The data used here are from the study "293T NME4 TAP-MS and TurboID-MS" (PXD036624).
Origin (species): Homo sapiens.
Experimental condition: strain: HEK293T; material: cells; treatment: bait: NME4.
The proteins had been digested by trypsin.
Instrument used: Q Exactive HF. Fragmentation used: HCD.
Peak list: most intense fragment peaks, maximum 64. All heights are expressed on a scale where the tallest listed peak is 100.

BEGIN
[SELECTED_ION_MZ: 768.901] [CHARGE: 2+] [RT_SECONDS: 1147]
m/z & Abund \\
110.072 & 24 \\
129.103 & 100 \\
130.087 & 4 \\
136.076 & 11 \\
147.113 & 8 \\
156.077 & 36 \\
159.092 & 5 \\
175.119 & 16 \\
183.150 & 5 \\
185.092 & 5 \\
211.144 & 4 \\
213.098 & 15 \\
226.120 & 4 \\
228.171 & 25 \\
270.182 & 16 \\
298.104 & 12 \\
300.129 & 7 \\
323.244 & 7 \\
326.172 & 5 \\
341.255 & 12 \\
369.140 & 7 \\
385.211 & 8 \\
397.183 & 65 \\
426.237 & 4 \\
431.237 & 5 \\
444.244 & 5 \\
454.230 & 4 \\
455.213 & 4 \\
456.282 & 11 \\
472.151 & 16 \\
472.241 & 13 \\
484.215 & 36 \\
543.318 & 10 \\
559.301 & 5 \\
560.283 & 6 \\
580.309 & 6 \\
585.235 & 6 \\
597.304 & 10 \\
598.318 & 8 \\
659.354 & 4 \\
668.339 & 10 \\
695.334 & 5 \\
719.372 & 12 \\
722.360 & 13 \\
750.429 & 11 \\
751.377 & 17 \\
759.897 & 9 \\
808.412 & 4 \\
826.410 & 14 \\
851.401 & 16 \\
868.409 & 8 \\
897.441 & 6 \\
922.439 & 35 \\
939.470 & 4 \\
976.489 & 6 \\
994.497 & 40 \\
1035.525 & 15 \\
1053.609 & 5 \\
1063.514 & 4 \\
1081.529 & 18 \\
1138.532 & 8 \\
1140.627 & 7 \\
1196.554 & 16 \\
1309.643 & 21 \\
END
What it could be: {"VKLDSPAGTALSPSGH": "fairly high, 90%"}
PTMs: none
Formula: C66H109N19O23
Explained intensity: 54%
Source protein: Pyrroline-5-carboxylate reductase 1, mitochondrial (PYCR1, P32322)
Protein positions: 290-305
Protein's organism: Homo sapiens
Termini: one end was not made by the enzyme
Order not shown by the fragments: G8-T9
Marked peaks: 156.077: y1; 213.098: y2; 300.129: y3; 397.183: y4; 484.215: y5; 597.304: y6; 668.339: y7; 826.410: y9; 897.441: y10; 994.497: y11; 1081.529: y12; 1196.554: y13; 1309.643: y14; 719.372: y15²⁺; 228.171: b2; 341.255: b3; 456.282: b4; 543.318: b5; 1140.627: b12; 751.377: y8-H2O; 976.489: y11-H2O; 1063.514: y12-H2O; 211.144: b2-NH3; 323.244: b3-H2O; 426.237: b9-H2O²⁺; 759.897: precursor-H2O²⁺; 185.092: int(SP); 226.120: int(PAG); 385.211: int(LSPS); 444.244: int(KLDS); 110.072: imm. H